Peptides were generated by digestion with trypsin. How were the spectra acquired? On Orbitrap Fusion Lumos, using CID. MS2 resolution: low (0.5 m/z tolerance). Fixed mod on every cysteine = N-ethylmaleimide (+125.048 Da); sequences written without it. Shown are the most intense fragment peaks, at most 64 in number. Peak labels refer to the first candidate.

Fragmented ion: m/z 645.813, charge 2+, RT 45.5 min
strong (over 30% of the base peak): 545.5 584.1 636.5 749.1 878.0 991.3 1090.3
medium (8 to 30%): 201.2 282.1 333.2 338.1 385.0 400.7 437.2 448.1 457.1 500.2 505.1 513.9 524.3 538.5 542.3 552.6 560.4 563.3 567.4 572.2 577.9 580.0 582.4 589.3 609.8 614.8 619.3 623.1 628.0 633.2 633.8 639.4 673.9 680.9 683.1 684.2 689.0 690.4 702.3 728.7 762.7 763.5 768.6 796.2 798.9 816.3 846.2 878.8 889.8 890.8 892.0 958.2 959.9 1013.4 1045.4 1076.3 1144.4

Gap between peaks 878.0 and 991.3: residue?
The match is leucine or isoleucine (L/I): gap 113.3, residue mass 113.1.

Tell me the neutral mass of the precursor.
The expression (m/z − 1.00728) × 2 evaluates to 1289.611 Da.

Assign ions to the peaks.
333.2: y2 +WK | 448.1: y3 +D | 505.1: y4 +G | 749.1: y6 +DE | 878.0: y7 +E | 991.3: y8 +L | 1090.3: y9 +V | 545.5: y9²⁺ | 542.3: b5 | 958.2: b9 | 1144.4: b10 +W | 282.1: b3-H2O | 385.0: a4 | 636.5: parent-H2O²⁺

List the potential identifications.
VTVLEDEGDWK - confident

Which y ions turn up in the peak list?
y2, y3, y4, y6, y7, y8 and y9.

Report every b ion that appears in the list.
b5, b9 and b10.

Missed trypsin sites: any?
No.

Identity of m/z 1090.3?
The peak at m/z 1090.3 is assigned to y9, which represents the last 9 residues (VLEDEGDWK), charge 1+.